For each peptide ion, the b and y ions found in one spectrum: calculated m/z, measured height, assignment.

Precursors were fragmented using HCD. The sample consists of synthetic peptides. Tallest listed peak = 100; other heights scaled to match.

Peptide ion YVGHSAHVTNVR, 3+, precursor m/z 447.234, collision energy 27
175.119	2	y_1
263.139	8	b_2
274.187	1	y_2
294.677	1	y_5++
320.160	1	b_3
376.677	7	b_7++
388.230	3	y_3
398.725	1	y_7++
426.212	2	b_8++
442.241	9	y_8++
457.219	1	b_4
476.735	1	b_9++
489.278	19	y_4
510.770	10	y_9++
533.757	1	b_10++
539.281	100	y_10++
544.251	1	b_5
588.346	12	y_5
588.815	26	y_11++
615.289	1	b_6
725.405	8	y_6
752.347	3	b_7
796.442	7	y_7
883.474	12	y_8

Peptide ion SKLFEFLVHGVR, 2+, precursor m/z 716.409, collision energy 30
175.119	15	y_1
216.134	49	b_2
329.218	29	b_3
331.209	15	y_3
468.268	38	y_4
476.287	13	b_4
552.303	12	y_9++
567.336	28	y_5
605.329	10	b_5
608.846	28	y_10++
672.893	8	y_11++
680.420	29	y_6
752.398	9	b_6
827.489	58	y_7
865.482	7	b_7
956.531	66	y_8
964.550	4	b_8
1101.609	8	b_9
1103.600	100	y_9
1216.684	69	y_10
1257.699	3	b_11

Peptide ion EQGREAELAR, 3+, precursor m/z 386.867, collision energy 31
175.119	40	y_1
180.124	3	y_3++
246.156	38	y_2
359.240	54	y_3
422.735	5	y_7++
451.246	100	y_8++
488.283	41	y_4
515.275	19	y_9++
559.320	10	y_5
688.362	6	y_6

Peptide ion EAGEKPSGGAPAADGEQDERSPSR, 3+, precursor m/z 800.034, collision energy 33
175.119	4	y_1
258.108	6	b_3
359.204	4	y_3
366.193	8	y_6++
387.151	8	b_4
446.236	3	y_4
487.736	3	y_8++
580.768	23	y_10++
731.379	7	y_6
757.845	12	y_14++
793.364	2	y_15++
821.874	3	y_16++
850.385	7	y_17++
884.411	2	b_10
893.901	11	y_18++
942.428	100	y_19++
1006.475	4	y_20++
1160.529	6	y_10
1238.565	2	b_14

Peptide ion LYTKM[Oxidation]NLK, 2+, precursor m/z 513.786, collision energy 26
147.113	11	y_1
260.197	2	y_2
277.155	33	b_2
374.240	4	y_3
375.713	38	y_6++
378.202	7	b_3
457.244	49	y_7++
521.275	10	y_4
649.370	14	y_5
750.418	100	y_6
767.376	5	b_6
880.460	11	b_7
913.481	11	y_7

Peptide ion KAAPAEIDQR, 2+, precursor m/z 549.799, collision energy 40
175.119	45	y_1
271.176	24	b_3
303.178	100	y_2
414.714	19	y_7++
531.289	14	y_4
660.331	14	y_5
731.368	25	y_6
828.421	92	y_7
899.458	37	y_8
970.495	40	y_9

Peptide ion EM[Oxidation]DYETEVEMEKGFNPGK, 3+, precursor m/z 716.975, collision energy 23
147.113	3	y_1
277.085	8	b_2
301.187	7	y_3
374.211	2	y_7++
504.253	7	y_9++
568.774	13	y_10++
618.308	17	y_11++
619.320	6	y_6
682.829	20	y_12++
733.353	88	y_13++
797.875	100	y_14++
879.406	29	y_15++
936.920	62	y_16++

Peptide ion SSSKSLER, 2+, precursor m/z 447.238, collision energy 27
175.071	21	b_2
175.119	33	y_1
316.690	12	y_5++
360.206	66	y_6++
403.722	39	y_7++
417.246	10	y_3
504.278	100	y_4
632.373	27	y_5
719.405	51	y_6

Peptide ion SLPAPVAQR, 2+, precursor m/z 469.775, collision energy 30
175.119	5	y_1
201.123	14	b_2
285.672	81	y_5++
298.176	7	b_3
303.178	1	y_2
321.190	5	y_6++
369.213	2	b_4
369.716	59	y_7++
374.215	8	y_3
473.283	5	y_4
570.336	100	y_5
641.373	16	y_6
738.426	60	y_7

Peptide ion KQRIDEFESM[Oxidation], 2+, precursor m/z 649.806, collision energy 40
166.053	100	y_1
253.085	63	y_2
257.161	3	b_2
321.190	7	b_5++
382.128	1	y_3
385.711	6	b_6++
413.262	14	b_3
459.246	6	b_7++
523.767	3	b_8++
526.346	5	b_4
567.283	2	b_9++
641.373	38	b_5
770.416	33	b_6
917.484	13	b_7
1046.526	20	b_8
1133.559	3	b_9

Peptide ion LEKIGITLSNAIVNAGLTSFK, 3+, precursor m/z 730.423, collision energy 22
147.113	8	y_1
243.134	7	b_2
294.181	5	y_2
371.229	6	b_3
381.213	11	y_3
419.227	5	y_8++
434.779	2	b_8++
468.761	19	y_9++
478.295	2	b_9++
482.261	14	y_4
484.313	6	b_4
525.303	10	y_10++
535.316	11	b_10++
541.334	5	b_5
560.822	4	y_11++
570.835	68	b_11++
595.345	6	y_5
617.843	4	y_12++
627.377	33	b_12++
652.366	42	y_6
654.419	15	b_6
661.359	5	y_13++
676.911	17	b_13++
723.404	29	y_7
733.932	9	b_14++
755.466	6	b_7
768.425	4	y_15++
769.451	15	b_15++
837.446	75	y_8
853.478	2	y_17++
854.504	2	b_17++
868.550	7	b_8
936.515	100	y_9
955.582	5	b_9
1049.599	29	y_10
1069.625	3	b_10
1120.636	7	y_11
1140.662	22	b_11
1234.679	4	y_12
1253.746	8	b_12

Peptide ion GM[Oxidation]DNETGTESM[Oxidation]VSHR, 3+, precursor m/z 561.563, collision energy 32
175.119	23	y_1
205.064	42	b_2
312.178	20	y_2
320.091	12	b_3
323.160	7	y_5++
366.677	24	y_6++
399.210	59	y_3
431.198	5	y_7++
434.134	5	b_4
481.722	15	y_8++
498.278	40	y_4
510.232	54	y_9++
560.756	84	y_10++
563.177	6	b_5
625.278	38	y_11++
645.314	19	y_5
682.299	33	y_12++
732.346	44	y_6
739.812	100	y_13++
861.388	21	y_7
962.436	6	y_8
1019.457	22	y_9
1120.505	12	y_10